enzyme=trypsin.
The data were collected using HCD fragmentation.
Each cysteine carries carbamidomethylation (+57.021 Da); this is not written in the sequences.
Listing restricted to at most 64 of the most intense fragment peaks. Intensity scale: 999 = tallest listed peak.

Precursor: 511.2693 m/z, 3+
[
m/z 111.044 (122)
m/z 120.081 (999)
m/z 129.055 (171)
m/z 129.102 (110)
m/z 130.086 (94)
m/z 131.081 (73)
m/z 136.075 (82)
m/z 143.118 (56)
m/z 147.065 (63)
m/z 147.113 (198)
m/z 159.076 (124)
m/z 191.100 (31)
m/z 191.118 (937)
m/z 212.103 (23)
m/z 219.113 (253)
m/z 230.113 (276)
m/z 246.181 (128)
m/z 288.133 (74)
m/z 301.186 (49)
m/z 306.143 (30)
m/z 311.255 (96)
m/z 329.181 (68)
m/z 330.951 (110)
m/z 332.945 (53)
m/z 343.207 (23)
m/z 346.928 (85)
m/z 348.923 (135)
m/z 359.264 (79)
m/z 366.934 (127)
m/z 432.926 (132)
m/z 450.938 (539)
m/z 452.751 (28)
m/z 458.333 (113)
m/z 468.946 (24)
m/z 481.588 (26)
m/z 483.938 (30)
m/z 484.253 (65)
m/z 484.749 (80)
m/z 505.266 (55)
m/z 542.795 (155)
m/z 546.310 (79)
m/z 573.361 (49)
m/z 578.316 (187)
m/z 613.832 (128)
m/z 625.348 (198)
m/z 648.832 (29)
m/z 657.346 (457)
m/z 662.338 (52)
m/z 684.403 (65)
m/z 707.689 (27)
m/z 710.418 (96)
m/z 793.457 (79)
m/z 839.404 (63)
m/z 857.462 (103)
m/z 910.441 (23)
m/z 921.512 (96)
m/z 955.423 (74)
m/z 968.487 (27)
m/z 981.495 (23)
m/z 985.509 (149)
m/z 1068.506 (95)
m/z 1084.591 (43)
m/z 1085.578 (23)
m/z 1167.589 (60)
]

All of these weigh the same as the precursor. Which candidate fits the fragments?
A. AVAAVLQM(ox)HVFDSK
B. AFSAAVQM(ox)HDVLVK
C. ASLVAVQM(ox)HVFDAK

B = AFSAAVQM(ox)HDVLVK.

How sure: secure
Ion assignments:
  120.081 imm. F
  129.102 y1-H2O
  130.086 y1-NH3
  131.081 internal SA-CO
  147.113 y1
  159.076 internal SA
  191.118 a2
  212.103 internal SAA-H2O
  219.113 b2
  230.113 internal SAA
  246.181 y2
  288.133 b3-H2O
  306.143 b3
  329.181 internal SAAV
  359.264 y3
  458.333 y4
  484.253 y8-H2O^2
  484.749 y8-NH3^2
  505.266 precursor-H2O^3
  542.795 y9^2
  546.310 y10-CH4SO^2
  573.361 y5
  578.316 y10^2
  613.832 y11^2
  625.348 y12-CH4SO^2
  648.832 y12-NH3^2
  657.346 y12^2
  710.418 y6
  793.457 y7-CH4SO
  857.462 y7
  921.512 y8-CH4SO
  968.487 y8-NH3
  985.509 y8
  1084.591 y9